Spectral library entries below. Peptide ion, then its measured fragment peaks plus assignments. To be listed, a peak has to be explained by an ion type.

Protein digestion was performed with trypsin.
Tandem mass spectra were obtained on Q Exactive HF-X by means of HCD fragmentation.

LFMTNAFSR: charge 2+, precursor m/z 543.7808
104.054 = 11 "M immonium"; 120.082 = 75 "F immonium"
175.121 = 11 "y1"; 205.103 = 4 "internal MT-CO"
233.098 = 4 "internal MT"; 233.168 = 86 "a2"
261.163 = 40 "b2"; 409.225 = 9 "y3"
480.262 = 10 "y4"; 594.308 = 20 "y5"
695.355 = 49 "y6"; 808.387 = 5 "y7-H2O"
826.397 = 100 "y7"; 973.466 = 19 "y8"
Certainty: 99%

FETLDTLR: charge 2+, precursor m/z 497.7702
102.057 = 10 "E immonium"; 120.082 = 100 "F immonium"
175.121 = 18 "y1"; 249.126 = 55 "a2"
277.122 = 26 "b2"; 360.161 = 4 "b3-H2O"
378.174 = 3 "b3"; 389.256 = 19 "y3"
504.284 = 26 "y4"; 617.370 = 17 "y5"
700.413 = 4 "y6-H2O"; 718.419 = 74 "y6"
829.450 = 9 "y7-H2O"; 847.461 = 14 "y7"
Certainty: 99%

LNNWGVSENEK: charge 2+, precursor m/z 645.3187
129.104 = 24 "y1-H2O"; 130.088 = 7 "y1-NH3"
147.115 = 12 "y1"; 159.093 = 11 "W immonium"
200.142 = 10 "a2"; 211.110 = 16 "b2-NH3"
228.137 = 53 "b2"; 229.097 = 10 "internal NN"
258.148 = 5 "y2-H2O"; 273.138 = 20 "internal NW-CO"
276.159 = 5 "y2"; 301.132 = 9 "internal NW"
325.154 = 8 "b3-NH3"; 342.182 = 27 "b3"
358.159 = 6 "internal NWG"; 373.177 = 5 "y3-NH3"
390.203 = 15 "y3"; 466.215 = 16 "y8-NH3^2+"
500.267 = 9 "a4"; 519.250 = 9 "y4"
523.242 = 4 "y9-NH3^2+"; 528.261 = 5 "b4"
580.261 = 4 "y10-NH3^2+"; 606.281 = 55 "y5"
636.807 = 14 "precursor-NH3^2+"; 705.349 = 15 "y6"
762.373 = 100 "y7"; 948.453 = 30 "y8"
1045.482 = 7 "y9-NH3"; 1062.499 = 32 "y9"
1159.511 = 5 "y10-NH3"; 1176.548 = 7 "y10"
Certainty: 99%

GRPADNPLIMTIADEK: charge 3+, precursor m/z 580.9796
129.104 = 23 "y1-H2O"; 147.115 = 19 "y1"
258.148 = 13 "y2-H2O"; 276.159 = 20 "y2"
300.159 = 10 "internal IAD"; 306.153 = 15 "b6^2+"
354.679 = 51 "b7^2+"; 374.163 = 12 "y3-NH3"
391.188 = 11 "y3"; 411.223 = 19 "b8^2+"
462.226 = 18 "y4"; 611.297 = 100 "b6"
676.358 = 25 "y6"; 807.401 = 38 "y7"
821.436 = 28 "b8"; 920.487 = 41 "y8"
Certainty: 99%

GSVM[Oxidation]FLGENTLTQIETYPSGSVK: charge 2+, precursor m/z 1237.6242
147.115 = 3 "y1"; 226.122 = 6 "b3-H2O"
244.132 = 5 "b3"; 246.184 = 2 "y2"
247.114 = 3 "internal VM[Oxidation]"; 267.119 = 3 "internal M[Oxidation]F-CO"
295.115 = 6 "internal M[Oxidation]F"; 373.158 = 6 "b4-H2O"
390.241 = 5 "y4"; 391.169 = 8 "b4"
408.201 = 7 "internal M[Oxidation]FL"; 428.218 = 3 "internal PSGSV"
465.223 = 3 "internal M[Oxidation]FLG"; 474.242 = 6 "b5-CH4SO"
477.277 = 3 "y5"; 510.244 = 4 "a5"
520.230 = 6 "b5-H2O"; 538.237 = 9 "b5"
556.318 = 4 "y6-H2O"; 574.327 = 100 "y6"
587.325 = 9 "b6-CH4SO"; 623.332 = 6 "a6"
633.315 = 9 "b6-H2O"; 651.325 = 8 "b6"
690.336 = 3 "b7-H2O"; 737.393 = 20 "y7"
819.382 = 3 "b8-H2O"; 837.391 = 4 "b8"
838.440 = 15 "y8"; 949.477 = 3 "y9-H2O"
967.484 = 23 "y9"; 1035.467 = 2 "b10-NH3"
1052.483 = 2 "b10"; 1080.569 = 13 "y10"
1191.608 = 3 "y11-NH3"; 1208.632 = 8 "y11"
1229.115 = 3 "precursor-NH3^2+"; 1309.679 = 17 "y12"
1422.761 = 6 "y13"; 1423.764 = 7 "y13 iso1"
1523.812 = 6 "y14"; 1637.856 = 8 "y15"
1806.897 = 3 "y17-NH3"; 1823.934 = 12 "y17"
Certainty: 99%

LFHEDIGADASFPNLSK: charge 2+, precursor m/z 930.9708
110.073 = 37 "H immonium"; 120.082 = 16 "F immonium"
129.104 = 16 "y1-H2O"; 147.115 = 12 "y1"
212.105 = 16 "internal PN"; 233.168 = 8 "a2"
234.148 = 22 "y2"; 267.111 = 18 "internal HE"
325.190 = 10 "internal PNL"; 347.233 = 9 "y3"
380.208 = 7 "b3-H2O"; 382.140 = 17 "internal HED"
398.223 = 60 "b3"; 495.224 = 9 "internal HEDI"
527.267 = 26 "b4"; 541.299 = 9 "y5-NH3"
558.331 = 94 "y5"; 624.284 = 8 "b5-H2O"
642.295 = 45 "b5"; 705.401 = 17 "y6"
727.386 = 10 "a6"; 755.380 = 41 "b6"
791.881 = 8 "y15-H2O^2+"; 800.893 = 100 "y15^2+"
812.400 = 9 "b7"; 863.473 = 21 "y8"
874.420 = 12 "y16^2+"; 883.447 = 8 "b8"
921.973 = 16 "precursor-H2O^2+"; 922.462 = 16 "precursor-NH3^2+"
978.501 = 15 "y9"; 998.470 = 9 "b9"
1049.535 = 11 "y10"; 1069.513 = 10 "b10"
1106.561 = 72 "y11"; 1138.527 = 8 "b11-H2O"
1156.550 = 8 "b11"; 1285.600 = 16 "b12-H2O"
1303.607 = 17 "b12"; 1334.678 = 28 "y13"
1463.718 = 25 "y14"
Certainty: 99%